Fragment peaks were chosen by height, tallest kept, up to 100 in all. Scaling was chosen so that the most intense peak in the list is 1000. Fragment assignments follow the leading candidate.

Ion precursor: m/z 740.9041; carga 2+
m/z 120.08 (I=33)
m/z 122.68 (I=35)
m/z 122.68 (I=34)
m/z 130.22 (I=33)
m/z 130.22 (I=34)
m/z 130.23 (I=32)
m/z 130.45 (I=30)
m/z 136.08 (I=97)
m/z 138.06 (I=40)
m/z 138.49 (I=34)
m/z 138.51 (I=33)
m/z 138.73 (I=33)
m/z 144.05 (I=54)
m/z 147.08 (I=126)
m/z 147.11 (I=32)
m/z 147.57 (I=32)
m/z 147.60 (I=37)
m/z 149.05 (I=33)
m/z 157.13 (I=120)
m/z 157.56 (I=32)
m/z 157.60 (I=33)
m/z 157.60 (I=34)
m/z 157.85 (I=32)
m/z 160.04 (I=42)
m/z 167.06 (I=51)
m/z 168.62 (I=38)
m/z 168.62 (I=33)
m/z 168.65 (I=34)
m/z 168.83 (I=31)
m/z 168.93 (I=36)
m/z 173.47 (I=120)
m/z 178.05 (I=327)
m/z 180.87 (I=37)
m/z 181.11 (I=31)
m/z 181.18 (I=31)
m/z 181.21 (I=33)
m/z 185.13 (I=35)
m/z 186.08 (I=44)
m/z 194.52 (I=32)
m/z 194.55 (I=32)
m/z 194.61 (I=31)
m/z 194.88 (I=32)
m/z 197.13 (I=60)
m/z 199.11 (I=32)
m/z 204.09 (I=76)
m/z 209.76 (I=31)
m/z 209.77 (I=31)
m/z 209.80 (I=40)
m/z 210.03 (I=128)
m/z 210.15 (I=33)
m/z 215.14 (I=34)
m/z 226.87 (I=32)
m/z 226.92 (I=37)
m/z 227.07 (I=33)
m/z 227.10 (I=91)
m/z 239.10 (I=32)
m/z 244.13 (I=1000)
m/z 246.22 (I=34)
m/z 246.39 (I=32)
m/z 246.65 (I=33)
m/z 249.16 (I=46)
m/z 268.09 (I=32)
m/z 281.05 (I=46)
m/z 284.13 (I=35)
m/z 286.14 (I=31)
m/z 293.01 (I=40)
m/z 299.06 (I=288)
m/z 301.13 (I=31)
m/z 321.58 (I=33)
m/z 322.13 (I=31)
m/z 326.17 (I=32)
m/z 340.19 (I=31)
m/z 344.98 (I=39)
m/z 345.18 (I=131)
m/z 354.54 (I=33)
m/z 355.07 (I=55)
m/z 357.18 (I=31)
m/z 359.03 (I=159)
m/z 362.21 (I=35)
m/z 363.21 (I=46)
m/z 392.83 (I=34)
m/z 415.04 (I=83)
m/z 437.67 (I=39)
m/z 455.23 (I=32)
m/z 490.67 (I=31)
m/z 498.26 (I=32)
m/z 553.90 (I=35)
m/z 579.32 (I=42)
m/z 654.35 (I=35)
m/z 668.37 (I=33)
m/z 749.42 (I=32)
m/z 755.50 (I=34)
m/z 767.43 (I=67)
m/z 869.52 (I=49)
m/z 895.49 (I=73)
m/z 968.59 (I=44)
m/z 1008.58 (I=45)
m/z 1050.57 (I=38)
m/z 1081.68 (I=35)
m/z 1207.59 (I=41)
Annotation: 147.08 = y1 +Q | 244.13 = y2 +P | 345.18 = y3 +T | 654.35 = b7 | 767.43 = b8 +I | 895.49 = b10 +GA | 1008.58 = b11 +I | 227.10 = y2-17 | 455.23 = y4-18 | 579.32 = b6-18 | 749.42 = b8-18 | 284.13 = int. GPE | 340.19 = int. PEL | 498.26 = int. PELTG
Proposed peptide: VGPELTGIGAIQTPQ 98%
Intensity explained: 30%
Cleavages seen: 7 of 14
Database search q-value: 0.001
Protein match: Hypothetical (Diheme) protein (KsCSTR_07890, Q1PZE6)
Location: 205-219
Measured neutral mass: 1479.794 Da

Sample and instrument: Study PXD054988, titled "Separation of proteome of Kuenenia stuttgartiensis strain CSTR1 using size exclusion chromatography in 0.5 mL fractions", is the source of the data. The origin of the sample is Candidatus Kuenenia stuttgartensis. Conditions of this sample: run type: fraction series; strain: CSTR1; material: cell extract; extract: size exclusion fraction F4 (0.5 mL); fraction: F4. Protease used: trypsin. Instrument used: Orbitrap Fusion. Fragmentation used: HCD.